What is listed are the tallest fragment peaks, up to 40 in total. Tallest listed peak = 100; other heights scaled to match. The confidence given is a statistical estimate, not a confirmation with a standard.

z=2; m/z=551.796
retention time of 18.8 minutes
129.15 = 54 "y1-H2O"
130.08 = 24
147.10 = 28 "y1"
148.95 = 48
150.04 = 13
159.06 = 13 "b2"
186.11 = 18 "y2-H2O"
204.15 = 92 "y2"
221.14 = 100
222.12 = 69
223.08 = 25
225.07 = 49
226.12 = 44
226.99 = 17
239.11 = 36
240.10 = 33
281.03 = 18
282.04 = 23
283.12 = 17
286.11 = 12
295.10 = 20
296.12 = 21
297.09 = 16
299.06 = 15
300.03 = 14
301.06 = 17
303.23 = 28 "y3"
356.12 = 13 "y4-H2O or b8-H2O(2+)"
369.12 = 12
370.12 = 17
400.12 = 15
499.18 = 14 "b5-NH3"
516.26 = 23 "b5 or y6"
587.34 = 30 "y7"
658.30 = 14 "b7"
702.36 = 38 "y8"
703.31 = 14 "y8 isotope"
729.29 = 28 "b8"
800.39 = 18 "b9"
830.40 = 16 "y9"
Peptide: TGNKDAAAAVGK
Chance of being right: 99%
Chemical formula: C45H79N15O17
Theoretical neutral mass: 1101.5778 Da
Bond coverage: 9 of 11
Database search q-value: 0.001
Source protein: Large ribosomal subunit protein uL18 (rplR, P0C020)
Protein positions: 65-76
Observed mass: 1101.577 Da
Cleavage: one end was not made by the enzyme
Order taken from the database: T1-G2

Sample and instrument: Taxonomy: Escherichia coli. The study compares the proteome of an ancestral methanol-dependent Escherichia coli strain (BW25113 ΔfrmA ΔtpiA expressing mdh, hps and phi) grown on methanol plus pyruvate with that of an evolved synthetic methylotroph grown on methanol alone. Five biological replicate cultures per strain were harvested at mid-exponential phase and analysed by label-free proteomics. Protein cleavage by trypsin. Source instrument: Orbitrap Fusion Lumos. Fragment m/z values are accurate only to about 0.5.